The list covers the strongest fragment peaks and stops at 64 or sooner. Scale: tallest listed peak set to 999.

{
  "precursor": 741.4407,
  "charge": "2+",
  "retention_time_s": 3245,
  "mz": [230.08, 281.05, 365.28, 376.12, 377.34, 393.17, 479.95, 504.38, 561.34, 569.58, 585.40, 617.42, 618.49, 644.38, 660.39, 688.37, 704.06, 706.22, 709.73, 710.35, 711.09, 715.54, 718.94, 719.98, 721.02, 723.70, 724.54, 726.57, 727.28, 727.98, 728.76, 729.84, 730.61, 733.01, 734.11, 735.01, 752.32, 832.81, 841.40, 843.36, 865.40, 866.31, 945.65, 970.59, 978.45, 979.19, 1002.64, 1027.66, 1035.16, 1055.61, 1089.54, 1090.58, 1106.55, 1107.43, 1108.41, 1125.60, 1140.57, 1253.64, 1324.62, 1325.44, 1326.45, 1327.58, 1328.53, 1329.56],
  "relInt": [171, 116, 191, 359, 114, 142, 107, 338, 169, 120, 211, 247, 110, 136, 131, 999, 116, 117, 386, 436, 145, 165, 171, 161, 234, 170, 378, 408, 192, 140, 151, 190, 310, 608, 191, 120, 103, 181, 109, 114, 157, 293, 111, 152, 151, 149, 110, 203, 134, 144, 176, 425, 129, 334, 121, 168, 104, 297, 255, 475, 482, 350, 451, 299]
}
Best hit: (+229.16)-YSGSQLLQK(+229.16)
How sure: 99%
Modifications: a TMT 6/10/11-plex tag on the N-terminus and a TMT 6/10/11-plex tag on K9
Share of listed intensity explained: 18%
Bonds covered: 7 of 8
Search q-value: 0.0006
Order not fixed by the main ion series: S4-Q5
Fragment ions: 365.28 -> a1; 376.12 -> y1; 393.17 -> b1; 504.38 -> y2; 617.42 -> y3; 618.49 -> y3 iso1; 730.61 -> y4; 752.32 -> b5; 865.40 -> b6; 945.65 -> y6; 978.45 -> b7; 1002.64 -> y7; 1089.54 -> y8 or b8-NH3; 1106.55 -> b8

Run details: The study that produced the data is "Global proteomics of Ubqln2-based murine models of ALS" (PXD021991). The study covers Homo sapiens and Mus musculus. Experimental condition: material: hippocampus; tmt channels: Ubqln2 knockout and wild type littermates mixed; method: TMT10-plex SPS-MS3, Orbitrap Fusion; fraction: 2. The digesting enzyme was trypsin. Dissociation method: CID. Fragments were measured at unit resolution, so match them within 0.5 m/z.